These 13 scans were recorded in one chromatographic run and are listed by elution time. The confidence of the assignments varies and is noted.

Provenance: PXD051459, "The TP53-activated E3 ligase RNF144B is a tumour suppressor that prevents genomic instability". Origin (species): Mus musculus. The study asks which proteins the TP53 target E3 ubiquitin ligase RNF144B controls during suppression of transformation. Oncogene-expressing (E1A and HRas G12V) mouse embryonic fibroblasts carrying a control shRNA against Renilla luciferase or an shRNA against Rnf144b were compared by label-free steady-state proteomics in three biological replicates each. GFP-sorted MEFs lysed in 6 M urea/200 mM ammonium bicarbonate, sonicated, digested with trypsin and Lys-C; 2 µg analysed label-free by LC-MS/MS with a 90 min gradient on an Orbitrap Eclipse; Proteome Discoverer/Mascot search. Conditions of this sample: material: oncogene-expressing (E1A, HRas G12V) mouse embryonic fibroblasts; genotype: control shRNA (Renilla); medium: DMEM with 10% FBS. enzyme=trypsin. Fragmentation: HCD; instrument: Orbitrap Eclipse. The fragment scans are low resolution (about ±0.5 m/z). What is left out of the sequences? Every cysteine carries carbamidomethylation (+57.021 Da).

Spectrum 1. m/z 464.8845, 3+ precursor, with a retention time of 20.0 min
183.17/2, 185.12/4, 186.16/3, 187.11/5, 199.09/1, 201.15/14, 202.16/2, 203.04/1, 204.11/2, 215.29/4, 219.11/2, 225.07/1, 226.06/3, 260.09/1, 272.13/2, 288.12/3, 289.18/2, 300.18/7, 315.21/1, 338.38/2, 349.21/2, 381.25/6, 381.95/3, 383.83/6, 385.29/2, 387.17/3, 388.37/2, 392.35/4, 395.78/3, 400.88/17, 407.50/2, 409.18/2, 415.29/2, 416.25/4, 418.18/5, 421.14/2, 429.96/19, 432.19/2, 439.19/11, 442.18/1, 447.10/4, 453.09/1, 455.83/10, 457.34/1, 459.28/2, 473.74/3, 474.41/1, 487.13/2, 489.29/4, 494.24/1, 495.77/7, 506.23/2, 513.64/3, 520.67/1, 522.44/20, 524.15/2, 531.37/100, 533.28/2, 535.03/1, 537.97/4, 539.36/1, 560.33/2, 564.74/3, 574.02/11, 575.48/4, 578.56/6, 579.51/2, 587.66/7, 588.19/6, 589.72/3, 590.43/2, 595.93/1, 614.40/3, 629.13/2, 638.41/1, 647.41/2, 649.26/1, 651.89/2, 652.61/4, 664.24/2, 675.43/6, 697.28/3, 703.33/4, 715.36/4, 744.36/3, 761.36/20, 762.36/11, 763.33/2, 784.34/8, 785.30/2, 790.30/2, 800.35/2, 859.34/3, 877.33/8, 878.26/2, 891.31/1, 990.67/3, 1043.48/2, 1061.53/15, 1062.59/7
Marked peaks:
185.12,b2
201.15,y2-H2O
409.18,b4
447.10,y4
473.74,b9^2
522.44,b10-H2O^2
531.37,b10^2
675.43,b6
859.34,b8
1061.53,b10
1062.59,b10 isotope
Peptide matches:
- AISHEHSPSDLEA (near certain)
Mass error: -0.0 ppm | Cleavages seen: 6 of 12 | Residues whose order the peaks leave open: A1-I2, S3-H4, E5-H6, S7-P8, L11-A13

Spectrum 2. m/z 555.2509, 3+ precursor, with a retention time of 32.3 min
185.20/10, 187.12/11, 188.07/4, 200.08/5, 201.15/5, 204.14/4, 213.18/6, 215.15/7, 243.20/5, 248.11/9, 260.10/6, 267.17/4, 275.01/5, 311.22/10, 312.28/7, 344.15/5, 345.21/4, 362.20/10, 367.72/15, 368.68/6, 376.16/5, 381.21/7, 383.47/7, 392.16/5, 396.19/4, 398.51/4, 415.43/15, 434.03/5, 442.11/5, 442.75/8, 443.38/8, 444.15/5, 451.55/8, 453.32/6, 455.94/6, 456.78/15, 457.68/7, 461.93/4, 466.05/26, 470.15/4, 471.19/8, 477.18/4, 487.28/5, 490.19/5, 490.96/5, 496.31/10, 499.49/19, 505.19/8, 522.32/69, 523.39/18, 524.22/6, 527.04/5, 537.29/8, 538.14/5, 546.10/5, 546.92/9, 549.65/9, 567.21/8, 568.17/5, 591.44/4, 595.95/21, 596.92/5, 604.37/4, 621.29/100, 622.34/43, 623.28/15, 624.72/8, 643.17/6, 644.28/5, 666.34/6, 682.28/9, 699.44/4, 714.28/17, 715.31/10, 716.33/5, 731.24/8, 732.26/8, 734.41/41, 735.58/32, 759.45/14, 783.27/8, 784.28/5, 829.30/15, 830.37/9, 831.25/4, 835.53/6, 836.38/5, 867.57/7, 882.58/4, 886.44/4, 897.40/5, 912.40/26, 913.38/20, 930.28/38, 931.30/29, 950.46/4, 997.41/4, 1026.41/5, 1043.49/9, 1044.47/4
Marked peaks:
185.20,b2-H2O
376.16,y4
451.55,b10^2
456.78,y10-H2O^2
466.05,y10^2
505.19,y5
930.28,y10
Peptide matches:
- MAAEGASDPAGLSEGSGR isolated at M+1 (long shot)

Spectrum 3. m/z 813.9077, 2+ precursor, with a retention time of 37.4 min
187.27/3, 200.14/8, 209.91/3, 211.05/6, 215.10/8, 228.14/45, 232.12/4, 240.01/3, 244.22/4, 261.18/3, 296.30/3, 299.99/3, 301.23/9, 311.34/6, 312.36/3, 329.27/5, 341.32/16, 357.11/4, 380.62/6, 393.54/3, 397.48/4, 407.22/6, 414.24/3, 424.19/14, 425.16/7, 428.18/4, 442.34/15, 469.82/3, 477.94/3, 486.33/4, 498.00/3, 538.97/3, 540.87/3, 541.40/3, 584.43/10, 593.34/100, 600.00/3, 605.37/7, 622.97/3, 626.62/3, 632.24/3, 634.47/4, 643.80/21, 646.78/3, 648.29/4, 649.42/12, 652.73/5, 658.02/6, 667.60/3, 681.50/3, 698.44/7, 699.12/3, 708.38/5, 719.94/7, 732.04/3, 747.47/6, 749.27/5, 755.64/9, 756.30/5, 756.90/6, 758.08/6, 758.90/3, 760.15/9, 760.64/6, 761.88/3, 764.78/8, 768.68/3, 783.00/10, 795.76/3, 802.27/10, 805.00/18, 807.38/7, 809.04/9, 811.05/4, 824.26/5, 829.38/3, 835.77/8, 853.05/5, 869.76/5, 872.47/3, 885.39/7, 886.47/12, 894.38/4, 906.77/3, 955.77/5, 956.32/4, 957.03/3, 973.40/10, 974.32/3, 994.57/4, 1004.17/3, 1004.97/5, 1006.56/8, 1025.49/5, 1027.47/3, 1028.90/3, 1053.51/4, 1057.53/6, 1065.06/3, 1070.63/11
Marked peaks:
200.14,a2
211.05,b2-NH3
228.14,b2
244.22,y2
301.23,y3
341.32,b3
424.19,b4-H2O
442.34,b4
486.33,y5
584.43,y13-H2O^2
593.34,y13^2
643.80,y14^2
805.00,precursor-H2O^2
829.38,y9
886.47,y10
973.40,y11
974.32,y11 isotope
1027.47,b11
Peptide matches:
- LNITPN[+0.9840]SGATGNNAGPK (very likely)
Mass error: -0.0 ppm | Cleavages seen: 10 of 16 | Residues whose order the peaks leave open: L1-N2, P5-N6, A9-G11, N13-A14, P16-K17

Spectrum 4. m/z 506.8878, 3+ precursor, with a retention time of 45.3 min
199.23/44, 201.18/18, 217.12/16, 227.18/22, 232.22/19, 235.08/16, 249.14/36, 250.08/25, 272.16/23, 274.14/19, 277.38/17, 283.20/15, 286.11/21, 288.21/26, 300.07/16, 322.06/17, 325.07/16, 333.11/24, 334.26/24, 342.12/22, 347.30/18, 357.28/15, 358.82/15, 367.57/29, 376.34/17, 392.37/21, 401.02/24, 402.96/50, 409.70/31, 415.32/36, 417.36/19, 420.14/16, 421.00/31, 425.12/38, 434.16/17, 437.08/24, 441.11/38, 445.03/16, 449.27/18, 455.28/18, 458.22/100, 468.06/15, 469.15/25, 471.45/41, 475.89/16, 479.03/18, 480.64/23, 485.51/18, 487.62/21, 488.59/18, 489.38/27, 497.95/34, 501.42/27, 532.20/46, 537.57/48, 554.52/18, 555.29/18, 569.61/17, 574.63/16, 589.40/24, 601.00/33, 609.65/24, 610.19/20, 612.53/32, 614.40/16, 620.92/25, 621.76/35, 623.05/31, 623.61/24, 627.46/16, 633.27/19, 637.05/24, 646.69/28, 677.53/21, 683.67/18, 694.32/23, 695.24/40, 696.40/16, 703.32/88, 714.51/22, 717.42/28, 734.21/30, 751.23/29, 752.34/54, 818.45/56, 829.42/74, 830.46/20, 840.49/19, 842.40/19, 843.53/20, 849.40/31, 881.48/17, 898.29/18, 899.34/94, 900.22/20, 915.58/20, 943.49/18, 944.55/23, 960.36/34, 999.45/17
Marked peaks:
274.14,b2
402.96,b7^2
415.32,y6^2
441.11,y3
480.64,y7^2
537.57,y8^2
623.05,y10^2
703.32,y11^2
829.42,y6
830.46,y6 isotope
960.36,y7
Peptide matches:
- LCGDLMN[+0.9840]CLHER (near certain)
Mass error: -0.6 ppm | Cleavages seen: 7 of 11 | Residues whose order the peaks leave open: G3-D4, C8-L9, H10-R12

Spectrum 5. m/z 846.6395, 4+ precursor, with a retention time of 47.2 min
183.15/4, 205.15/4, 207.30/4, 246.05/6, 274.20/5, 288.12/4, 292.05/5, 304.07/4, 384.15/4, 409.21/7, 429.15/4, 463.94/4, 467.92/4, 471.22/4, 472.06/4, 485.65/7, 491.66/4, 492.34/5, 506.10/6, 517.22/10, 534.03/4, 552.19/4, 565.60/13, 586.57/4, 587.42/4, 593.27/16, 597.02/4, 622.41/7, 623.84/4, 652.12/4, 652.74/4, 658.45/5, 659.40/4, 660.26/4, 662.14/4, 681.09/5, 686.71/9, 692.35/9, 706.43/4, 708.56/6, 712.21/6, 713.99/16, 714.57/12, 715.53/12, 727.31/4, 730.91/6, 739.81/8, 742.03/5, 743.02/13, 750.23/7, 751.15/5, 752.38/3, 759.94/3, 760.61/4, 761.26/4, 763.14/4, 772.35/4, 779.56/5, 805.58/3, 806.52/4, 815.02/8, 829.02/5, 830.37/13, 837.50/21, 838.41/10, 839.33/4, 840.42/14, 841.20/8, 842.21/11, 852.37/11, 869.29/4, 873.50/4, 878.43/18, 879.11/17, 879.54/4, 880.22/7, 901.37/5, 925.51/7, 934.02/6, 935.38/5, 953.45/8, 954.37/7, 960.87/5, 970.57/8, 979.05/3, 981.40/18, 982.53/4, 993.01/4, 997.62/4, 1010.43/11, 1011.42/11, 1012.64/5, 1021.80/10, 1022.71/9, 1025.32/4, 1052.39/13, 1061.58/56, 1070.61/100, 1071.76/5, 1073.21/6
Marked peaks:
205.15,b2
713.99,y19^3 or b21-H2O^3
743.02,y20^3
837.50,y7
838.41,y7 isotope
840.42,b8
842.21,precursor-H2O^4
878.43,y15^2
953.45,b9
954.37,b9 isotope
1010.43,b10
1021.80,y18^2
Peptide matches:
- FGSPHADQLGFSPSAQPHGHTFNQSSSSQWR isolated at M+1 (toss-up)
- FGSPHADQLGFSPSAQPHGHTFN[+0.9840]QSSSSQWR (long shot)
- FGSPHADQLGFSPSAQ[+0.9840]PHGHTFNQSSSSQWR (long shot)

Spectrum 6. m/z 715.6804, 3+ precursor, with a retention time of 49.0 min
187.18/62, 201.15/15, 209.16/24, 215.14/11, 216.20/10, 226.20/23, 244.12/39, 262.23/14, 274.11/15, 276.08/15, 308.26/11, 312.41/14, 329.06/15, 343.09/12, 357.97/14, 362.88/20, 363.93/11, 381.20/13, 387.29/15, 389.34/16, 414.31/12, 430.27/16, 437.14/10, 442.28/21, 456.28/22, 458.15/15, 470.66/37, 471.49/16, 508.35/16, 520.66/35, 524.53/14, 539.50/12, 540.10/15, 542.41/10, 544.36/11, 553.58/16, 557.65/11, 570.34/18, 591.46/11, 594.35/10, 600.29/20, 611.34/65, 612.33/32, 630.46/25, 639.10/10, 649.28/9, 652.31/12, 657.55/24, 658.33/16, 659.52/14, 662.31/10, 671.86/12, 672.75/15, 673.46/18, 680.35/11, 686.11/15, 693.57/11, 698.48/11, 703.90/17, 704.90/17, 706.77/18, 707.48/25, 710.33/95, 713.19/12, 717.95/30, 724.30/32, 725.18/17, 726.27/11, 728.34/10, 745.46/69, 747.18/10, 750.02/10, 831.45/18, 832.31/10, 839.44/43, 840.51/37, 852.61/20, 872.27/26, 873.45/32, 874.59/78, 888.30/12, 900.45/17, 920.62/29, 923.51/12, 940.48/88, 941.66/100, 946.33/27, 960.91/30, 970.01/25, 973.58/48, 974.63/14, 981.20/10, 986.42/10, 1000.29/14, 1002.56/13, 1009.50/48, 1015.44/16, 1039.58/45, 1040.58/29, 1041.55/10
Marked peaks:
226.20,b2
274.11,y2
387.29,y3
442.28,b4
570.34,b6
594.35,y5-NH3 or b12-H2O^2
600.29,y10^2
611.34,y5
612.33,y5 isotope
724.30,y6
725.18,y6 isotope
831.45,b9
832.31,b9 isotope
839.44,y7
852.61,y16^2
923.51,y8-NH3
940.48,y8
946.33,b10
960.91,y18^2
1039.58,y9
1040.58,y9 isotope
Peptide matches:
- KPTDGASSSN[+0.9840]CVTDISHLVR (very likely)
Mass error: +1.2 ppm | Cleavages seen: 12 of 19 | Residues whose order the peaks leave open: K1-P2, T3-D4, G5-A6, S16-H17, V19-R20

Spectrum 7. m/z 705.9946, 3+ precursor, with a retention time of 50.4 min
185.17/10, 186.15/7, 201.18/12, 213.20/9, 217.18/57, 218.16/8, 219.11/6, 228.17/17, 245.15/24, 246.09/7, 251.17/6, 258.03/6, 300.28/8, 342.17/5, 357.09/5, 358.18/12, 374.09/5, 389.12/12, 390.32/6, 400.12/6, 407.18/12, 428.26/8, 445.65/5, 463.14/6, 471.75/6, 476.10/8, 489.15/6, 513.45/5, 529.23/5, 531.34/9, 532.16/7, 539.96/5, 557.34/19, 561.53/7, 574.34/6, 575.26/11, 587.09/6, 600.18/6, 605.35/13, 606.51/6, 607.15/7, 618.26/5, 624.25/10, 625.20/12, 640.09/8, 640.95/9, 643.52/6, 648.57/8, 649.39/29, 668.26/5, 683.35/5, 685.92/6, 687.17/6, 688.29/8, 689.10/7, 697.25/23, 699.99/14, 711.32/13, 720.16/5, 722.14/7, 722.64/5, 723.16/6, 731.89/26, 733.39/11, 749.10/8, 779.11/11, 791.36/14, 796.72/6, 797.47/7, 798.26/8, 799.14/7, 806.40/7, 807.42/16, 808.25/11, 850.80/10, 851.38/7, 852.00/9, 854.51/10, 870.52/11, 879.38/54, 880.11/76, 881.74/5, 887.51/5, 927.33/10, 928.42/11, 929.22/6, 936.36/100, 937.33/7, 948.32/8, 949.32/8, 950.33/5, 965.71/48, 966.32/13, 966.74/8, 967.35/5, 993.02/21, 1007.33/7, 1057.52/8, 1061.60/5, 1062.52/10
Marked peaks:
217.18,a2
245.15,b2
358.18,b3
476.10,y4
531.34,a6
605.35,y5
606.51,y5 isotope
699.99,precursor-H2O^3
779.11,y13^2
791.36,y7
807.42,y14^2
850.80,y15^2
879.38,y16^2
928.42,y8
929.22,y8 isotope
936.36,y17^2
1057.52,y9
Peptide matches:
- MLLGSGLEQEEHADETAER isolated at M+1 (near certain)
Cleavages seen: 10 of 18 | Residues whose order the peaks leave open: M1-L2, L7-E10, A13-D14, T16-R19

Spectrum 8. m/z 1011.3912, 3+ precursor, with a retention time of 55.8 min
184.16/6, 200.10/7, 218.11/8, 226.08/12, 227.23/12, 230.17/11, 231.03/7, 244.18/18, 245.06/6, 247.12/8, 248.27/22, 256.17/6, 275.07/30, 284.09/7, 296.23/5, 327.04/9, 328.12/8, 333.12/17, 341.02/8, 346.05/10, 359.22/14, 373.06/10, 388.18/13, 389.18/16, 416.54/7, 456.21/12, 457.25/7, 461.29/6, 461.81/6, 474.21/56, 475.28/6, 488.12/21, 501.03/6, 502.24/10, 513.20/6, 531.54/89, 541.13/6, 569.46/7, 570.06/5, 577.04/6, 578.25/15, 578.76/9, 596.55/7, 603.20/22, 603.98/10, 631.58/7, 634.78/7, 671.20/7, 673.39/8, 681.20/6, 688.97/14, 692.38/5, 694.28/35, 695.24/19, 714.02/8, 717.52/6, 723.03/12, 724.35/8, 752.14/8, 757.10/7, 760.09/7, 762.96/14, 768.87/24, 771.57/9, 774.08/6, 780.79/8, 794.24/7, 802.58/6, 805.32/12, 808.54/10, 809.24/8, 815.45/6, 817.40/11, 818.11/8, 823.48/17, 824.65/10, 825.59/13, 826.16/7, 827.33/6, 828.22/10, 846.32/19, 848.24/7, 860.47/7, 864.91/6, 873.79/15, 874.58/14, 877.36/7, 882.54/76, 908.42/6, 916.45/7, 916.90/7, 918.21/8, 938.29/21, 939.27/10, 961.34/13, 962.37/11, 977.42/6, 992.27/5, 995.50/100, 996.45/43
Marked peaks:
226.08,b2-H2O
230.17,y2-H2O
244.18,b2
248.27,y2
359.22,b7^2 or y3-H2O
373.06,b3
456.21,y4-H2O
474.21,y4
475.28,y4 isotope
488.12,b4
531.54,y5
578.25,y10^2
603.20,b5
688.97,b13^2
694.28,y6
695.24,y6 isotope
768.87,b14^2
805.32,y7-H2O
817.40,b15-H2O^2
823.48,y7
824.65,y7 isotope
846.32,b8
882.54,b16^2
938.29,y8
961.34,b9
977.42,y9-H2O
995.50,y9
996.45,y9 isotope
Peptide matches:
- DKEDDGGEDDDANCN[+0.9840]LICGDEYGPETK (toss-up)
- DKEDDGGEDDDAN[+0.9840]CNLICGDEYGPETK (long shot)
- DKEDDGGEDDDANCNLICGDEYGPETK isolated at M+1 (long shot)

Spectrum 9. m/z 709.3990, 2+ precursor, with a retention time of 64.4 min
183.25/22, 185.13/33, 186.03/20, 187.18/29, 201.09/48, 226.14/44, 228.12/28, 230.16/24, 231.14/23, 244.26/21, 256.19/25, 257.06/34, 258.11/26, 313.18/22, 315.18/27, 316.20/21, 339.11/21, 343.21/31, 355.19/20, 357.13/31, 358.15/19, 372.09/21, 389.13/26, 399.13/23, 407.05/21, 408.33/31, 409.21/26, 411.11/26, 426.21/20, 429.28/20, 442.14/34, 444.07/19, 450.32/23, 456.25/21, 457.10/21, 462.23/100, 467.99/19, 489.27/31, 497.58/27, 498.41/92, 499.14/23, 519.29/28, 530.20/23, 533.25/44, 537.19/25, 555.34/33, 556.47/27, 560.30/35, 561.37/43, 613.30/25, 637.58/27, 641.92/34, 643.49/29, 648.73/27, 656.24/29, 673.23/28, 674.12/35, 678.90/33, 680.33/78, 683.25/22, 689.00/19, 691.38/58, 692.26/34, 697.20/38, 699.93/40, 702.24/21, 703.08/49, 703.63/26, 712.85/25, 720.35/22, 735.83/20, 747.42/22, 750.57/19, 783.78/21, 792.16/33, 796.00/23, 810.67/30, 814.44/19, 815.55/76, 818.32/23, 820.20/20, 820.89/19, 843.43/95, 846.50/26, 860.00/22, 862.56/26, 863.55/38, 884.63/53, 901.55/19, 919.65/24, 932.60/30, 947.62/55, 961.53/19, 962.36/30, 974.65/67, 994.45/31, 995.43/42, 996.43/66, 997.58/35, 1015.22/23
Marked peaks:
183.25,b2-NH3
226.14,y2-H2O
244.26,y2
313.18,b3
343.21,y3
456.25,y4
498.41,b5
537.19,b6-H2O
555.34,b6
699.93,precursor-H2O^2
862.56,y8
919.65,y9
961.53,b10
Peptide matches:
- AKLANGTSSMIVPK isolated at M+1 (toss-up)

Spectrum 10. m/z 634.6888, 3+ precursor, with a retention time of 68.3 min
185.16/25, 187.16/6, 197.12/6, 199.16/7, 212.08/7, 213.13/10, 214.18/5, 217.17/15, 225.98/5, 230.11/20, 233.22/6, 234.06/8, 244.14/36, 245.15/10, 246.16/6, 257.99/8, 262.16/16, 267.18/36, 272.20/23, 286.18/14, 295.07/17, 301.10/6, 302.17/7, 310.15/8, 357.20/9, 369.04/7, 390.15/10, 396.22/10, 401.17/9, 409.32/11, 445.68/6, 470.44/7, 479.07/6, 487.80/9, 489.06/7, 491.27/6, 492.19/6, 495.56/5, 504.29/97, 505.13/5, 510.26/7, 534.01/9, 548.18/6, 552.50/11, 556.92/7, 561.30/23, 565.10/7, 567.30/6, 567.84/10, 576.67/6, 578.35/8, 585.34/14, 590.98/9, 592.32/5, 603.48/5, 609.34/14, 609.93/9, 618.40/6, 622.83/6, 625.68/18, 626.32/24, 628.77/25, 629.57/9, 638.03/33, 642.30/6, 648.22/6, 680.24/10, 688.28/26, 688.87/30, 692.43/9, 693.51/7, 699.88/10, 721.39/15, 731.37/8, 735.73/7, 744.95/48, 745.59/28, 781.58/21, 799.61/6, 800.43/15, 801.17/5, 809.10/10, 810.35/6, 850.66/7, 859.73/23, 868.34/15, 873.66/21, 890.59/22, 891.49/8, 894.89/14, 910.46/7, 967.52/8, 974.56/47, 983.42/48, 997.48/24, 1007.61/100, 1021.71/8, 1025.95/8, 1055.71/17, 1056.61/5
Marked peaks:
185.16,b2
286.18,b3
310.15,y2
396.22,b4-H2O
409.32,y3
561.30,y9^2
609.34,y10^2
638.03,y11^2
688.87,y12^2
744.95,y13^2
809.10,y14^2
859.73,y15^2
890.59,y7
891.49,y7 isotope
1021.71,y8
Peptide matches:
- LATQLTGPVMPIRN[+0.9840]VYK (very likely)
Mass error: +0.1 ppm | Cleavages seen: 11 of 16 | Residues whose order the peaks leave open: L1-A2, P11-N14, Y16-K17

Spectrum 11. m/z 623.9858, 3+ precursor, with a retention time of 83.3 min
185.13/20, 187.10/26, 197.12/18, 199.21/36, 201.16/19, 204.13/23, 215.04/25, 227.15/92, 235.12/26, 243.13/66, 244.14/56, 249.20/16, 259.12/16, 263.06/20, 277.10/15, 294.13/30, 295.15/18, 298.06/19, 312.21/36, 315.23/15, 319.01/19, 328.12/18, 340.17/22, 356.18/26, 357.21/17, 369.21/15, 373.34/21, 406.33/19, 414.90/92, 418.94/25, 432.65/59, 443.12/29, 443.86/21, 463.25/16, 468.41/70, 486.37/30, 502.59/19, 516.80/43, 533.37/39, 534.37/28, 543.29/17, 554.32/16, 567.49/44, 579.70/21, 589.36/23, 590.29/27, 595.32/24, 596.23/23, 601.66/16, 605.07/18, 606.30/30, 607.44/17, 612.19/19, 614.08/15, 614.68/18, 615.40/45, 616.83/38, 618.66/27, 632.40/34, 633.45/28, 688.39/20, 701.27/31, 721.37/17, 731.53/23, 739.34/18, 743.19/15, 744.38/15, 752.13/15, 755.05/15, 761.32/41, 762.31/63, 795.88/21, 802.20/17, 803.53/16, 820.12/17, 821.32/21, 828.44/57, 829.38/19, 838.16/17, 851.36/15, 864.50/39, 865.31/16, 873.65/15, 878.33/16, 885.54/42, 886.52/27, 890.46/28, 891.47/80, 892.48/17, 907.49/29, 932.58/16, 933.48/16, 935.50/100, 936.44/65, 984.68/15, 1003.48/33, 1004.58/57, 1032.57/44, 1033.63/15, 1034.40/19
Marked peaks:
249.20,a2
259.12,b2-H2O
277.10,b2
414.90,y8^2
516.80,y10^2
731.53,y7
739.34,b6
828.44,y8
829.38,y8 isotope
885.54,y9
886.52,y9 isotope
1032.57,y10
1033.63,y10 isotope
Peptide matches:
- LYNTCSVFGPDGSLLVK (likely)

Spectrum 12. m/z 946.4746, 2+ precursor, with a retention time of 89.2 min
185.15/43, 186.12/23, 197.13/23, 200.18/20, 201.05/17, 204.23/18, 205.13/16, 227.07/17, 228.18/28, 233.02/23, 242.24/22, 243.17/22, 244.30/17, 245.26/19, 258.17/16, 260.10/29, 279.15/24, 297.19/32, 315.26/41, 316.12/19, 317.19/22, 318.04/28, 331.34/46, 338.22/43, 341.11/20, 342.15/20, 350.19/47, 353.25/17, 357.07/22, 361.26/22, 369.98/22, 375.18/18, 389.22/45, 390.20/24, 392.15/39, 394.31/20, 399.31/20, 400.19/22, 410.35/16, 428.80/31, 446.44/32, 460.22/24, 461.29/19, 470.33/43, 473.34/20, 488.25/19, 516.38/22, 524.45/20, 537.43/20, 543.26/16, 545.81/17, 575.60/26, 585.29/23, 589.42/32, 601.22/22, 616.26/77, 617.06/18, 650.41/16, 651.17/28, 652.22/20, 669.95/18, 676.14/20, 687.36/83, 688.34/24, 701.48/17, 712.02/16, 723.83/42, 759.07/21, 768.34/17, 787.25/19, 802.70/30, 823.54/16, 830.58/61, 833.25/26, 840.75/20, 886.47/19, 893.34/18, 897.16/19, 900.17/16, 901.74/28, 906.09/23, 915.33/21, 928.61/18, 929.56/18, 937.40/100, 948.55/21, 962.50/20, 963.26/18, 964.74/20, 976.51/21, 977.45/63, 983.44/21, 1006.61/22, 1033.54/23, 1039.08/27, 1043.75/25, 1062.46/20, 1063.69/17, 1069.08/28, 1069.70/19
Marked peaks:
200.18,a2
228.18,b2
297.19,b3-H2O
315.26,b3
446.44,b4
543.26,b5
723.83,y13^2
802.70,b7
830.58,y8
937.40,precursor-H2O^2
977.45,y9
1062.46,b9
Peptide matches:
- QVSMPCVLFAASPSELR (near certain)
Mass error: +0.8 ppm | Cleavages seen: 7 of 16 | Residues whose order the peaks leave open: Q1-V2, C6-V7, A10-R17

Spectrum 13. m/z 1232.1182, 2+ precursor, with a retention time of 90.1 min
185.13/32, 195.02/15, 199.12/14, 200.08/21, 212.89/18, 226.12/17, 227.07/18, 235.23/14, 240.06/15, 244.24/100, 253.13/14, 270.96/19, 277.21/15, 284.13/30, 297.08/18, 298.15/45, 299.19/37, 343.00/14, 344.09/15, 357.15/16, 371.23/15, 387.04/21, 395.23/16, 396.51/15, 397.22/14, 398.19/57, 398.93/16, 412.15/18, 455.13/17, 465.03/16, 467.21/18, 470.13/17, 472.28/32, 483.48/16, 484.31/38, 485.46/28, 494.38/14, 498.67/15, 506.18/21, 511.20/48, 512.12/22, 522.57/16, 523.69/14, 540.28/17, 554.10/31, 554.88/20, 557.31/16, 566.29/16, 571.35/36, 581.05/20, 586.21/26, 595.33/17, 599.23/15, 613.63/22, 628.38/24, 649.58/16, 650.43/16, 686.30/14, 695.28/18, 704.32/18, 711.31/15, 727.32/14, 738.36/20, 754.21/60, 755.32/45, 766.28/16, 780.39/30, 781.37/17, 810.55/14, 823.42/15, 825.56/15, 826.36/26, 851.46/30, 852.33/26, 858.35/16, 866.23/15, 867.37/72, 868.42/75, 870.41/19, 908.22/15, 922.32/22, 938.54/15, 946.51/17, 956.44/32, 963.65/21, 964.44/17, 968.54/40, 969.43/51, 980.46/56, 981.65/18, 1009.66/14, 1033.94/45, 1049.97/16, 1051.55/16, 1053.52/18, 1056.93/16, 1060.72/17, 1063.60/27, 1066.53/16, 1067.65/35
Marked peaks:
185.13,b2
226.12,y2-H2O
244.24,y2
298.15,b3
357.15,y3
397.22,b4
472.28,y4
738.36,y7-NH3
780.39,b7
781.37,b7 isotope
823.42,a8
826.36,y8
851.46,b8
980.46,b9
981.65,b9 isotope
1033.94,y19^2
Peptide matches:
- LALVHDMAECIVGDIAPADN[+0.9840]IPK (likely)